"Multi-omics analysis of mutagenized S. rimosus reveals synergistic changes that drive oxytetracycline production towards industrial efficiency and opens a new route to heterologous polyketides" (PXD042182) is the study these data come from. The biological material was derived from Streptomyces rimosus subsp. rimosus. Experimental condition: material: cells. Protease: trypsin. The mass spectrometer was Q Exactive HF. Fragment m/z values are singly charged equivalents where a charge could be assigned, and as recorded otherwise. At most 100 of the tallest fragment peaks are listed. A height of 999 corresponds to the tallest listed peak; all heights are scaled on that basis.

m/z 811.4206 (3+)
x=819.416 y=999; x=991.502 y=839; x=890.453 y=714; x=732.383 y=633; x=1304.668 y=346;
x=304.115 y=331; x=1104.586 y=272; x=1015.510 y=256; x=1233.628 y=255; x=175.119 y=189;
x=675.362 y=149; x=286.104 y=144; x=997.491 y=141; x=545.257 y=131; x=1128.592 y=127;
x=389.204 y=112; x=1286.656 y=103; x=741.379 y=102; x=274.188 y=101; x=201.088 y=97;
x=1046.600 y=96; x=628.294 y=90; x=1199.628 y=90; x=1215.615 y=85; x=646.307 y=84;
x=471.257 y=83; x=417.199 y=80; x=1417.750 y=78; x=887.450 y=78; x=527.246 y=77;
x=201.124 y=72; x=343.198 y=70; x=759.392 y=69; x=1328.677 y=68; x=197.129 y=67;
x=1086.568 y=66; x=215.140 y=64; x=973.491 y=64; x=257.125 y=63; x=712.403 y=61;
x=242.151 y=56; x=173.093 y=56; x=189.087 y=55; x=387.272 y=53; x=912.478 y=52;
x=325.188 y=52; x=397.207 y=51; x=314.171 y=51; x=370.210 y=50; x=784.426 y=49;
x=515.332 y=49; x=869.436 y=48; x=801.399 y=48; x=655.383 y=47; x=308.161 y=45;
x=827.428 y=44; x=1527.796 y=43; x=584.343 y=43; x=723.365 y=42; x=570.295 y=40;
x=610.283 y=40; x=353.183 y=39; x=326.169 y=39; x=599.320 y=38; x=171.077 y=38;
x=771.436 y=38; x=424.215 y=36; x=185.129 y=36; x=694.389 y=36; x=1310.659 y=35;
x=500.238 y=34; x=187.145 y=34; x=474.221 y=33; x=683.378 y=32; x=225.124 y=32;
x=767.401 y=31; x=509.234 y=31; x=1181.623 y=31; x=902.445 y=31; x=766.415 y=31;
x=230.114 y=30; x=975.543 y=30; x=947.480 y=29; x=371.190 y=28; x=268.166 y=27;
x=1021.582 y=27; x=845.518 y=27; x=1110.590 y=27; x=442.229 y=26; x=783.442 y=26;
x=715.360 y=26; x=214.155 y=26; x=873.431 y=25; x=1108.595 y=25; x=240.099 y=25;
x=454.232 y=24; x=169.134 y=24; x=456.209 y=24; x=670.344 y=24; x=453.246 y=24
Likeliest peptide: TSDIGATLQQIAELTASGC(cam)QIVR (99%)
PTMs: carbamidomethylation on C19; Precursor error: +0.9 ppm; Intensity explained: 85%; Backbone bonds with an ion: 21 of 22; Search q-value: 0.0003; From protein: 4-hydroxy-3-methylbut-2-en-1-yl diphosphate synthase (flavodoxin) (ispG2, A0ABY3YYD4); Order not fixed by the main ion series: T1-S2
Marked peaks:
- 175.12: y1
- 274.19: y2
- 387.27: y3
- 515.33: y4
- 675.36: y5
- 732.38: y6
- 819.42: y7
- 890.45: y8
- 991.50: y9
- 1104.59: y10
- 1233.63: y11
- 1304.67: y12
- 1417.75: y13
- 189.09: b2
- 304.12: b3
- 417.20: b4
- 474.22: b5
- 545.26: b6
- 646.31: b7
- 759.39: b8
- 887.45: b9
- 1015.51: b10
- 1128.59: b11
- 1199.63: b12
- 1328.68: b13
- 715.36: y6-NH3
- 801.40: y7-H2O
- 873.43: y8-NH3
- 973.49: y9-H2O
- 1086.57: y10-H2O
- 1215.62: y11-H2O
- 1286.66: y12-H2O
- 1527.80: y14-H2O
- 171.08: b2-H2O
- 286.10: b3-H2O
- 456.21: b5-H2O
- 527.25: b6-H2O
- 628.29: b7-H2O
- 741.38: b8-H2O
- 869.44: b9-H2O
- 997.49: b10-H2O
- 1110.59: b11-H2O
- 1181.62: b12-H2O
- 1310.66: b13-H2O
- 389.20: a4
- 173.09: internal AT
- 185.13: internal IA
- 187.15: internal TL-CO
- 197.13: internal TL-H2O
- 201.09: internal AE
- 214.16: internal LQ-CO
- 215.14: internal TL
- 230.11: internal GAT
- 242.15: internal LQ
- 257.13: internal QQ
- 314.17: internal IAE
- 325.19: internal TLQ-H2O
- 343.20: internal TLQ
- 370.21: internal LQQ
- 442.23: internal QIAE
- 471.26: internal TLQQ